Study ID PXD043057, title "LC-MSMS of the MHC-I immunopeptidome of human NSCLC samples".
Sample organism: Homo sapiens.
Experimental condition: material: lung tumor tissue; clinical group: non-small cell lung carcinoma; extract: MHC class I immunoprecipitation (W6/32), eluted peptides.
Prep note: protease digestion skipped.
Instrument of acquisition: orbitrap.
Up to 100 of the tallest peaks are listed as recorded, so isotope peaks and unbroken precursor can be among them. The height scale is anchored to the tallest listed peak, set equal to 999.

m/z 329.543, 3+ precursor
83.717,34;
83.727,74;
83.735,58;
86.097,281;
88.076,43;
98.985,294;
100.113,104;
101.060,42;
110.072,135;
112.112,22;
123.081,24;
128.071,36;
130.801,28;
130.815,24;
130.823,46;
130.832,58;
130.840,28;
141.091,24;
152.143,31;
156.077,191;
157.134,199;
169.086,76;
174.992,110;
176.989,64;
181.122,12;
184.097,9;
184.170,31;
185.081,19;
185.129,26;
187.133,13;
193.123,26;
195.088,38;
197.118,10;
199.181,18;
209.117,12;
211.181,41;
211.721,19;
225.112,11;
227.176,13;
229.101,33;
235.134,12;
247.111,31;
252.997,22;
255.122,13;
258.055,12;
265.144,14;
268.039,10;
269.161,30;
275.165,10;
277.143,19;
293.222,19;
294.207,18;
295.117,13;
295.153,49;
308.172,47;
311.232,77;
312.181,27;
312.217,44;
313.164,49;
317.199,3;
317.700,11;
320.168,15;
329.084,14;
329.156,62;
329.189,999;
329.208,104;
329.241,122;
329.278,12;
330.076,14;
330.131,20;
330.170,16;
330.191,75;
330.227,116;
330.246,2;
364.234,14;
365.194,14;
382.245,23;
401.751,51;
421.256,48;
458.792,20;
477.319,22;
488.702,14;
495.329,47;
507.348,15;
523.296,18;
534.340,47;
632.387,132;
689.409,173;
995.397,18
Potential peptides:
  ALLGHILLH (prob. 0.90)
  LLQHLIIH (prob. 0.05)
More than one sequence is compatible with the scan.
Mods: none | Molecular formula: C47H79N13O10 | Bonds covered: 7 of 8 | Protein: Lysosomal alpha-glucosidase (GAA, P10253) | Residues: 25-33 | Taxon: Homo sapiens | Residues the ladder does not order: A1-L2
Peak identities for the leading candidate: 86.097 = imm(L/I), 157.134 = a2, 156.077 = y1, 689.409 = y6, 110.072 = imm(H), 632.387 = y5, 401.751 = y7^2+, 421.256 = int LLGH, 308.172 = int LGH, 495.329 = y4, 269.161 = y2, 185.129 = b2, 382.245 = y3, 477.319 = y4-H2O, 364.234 = y3-H2O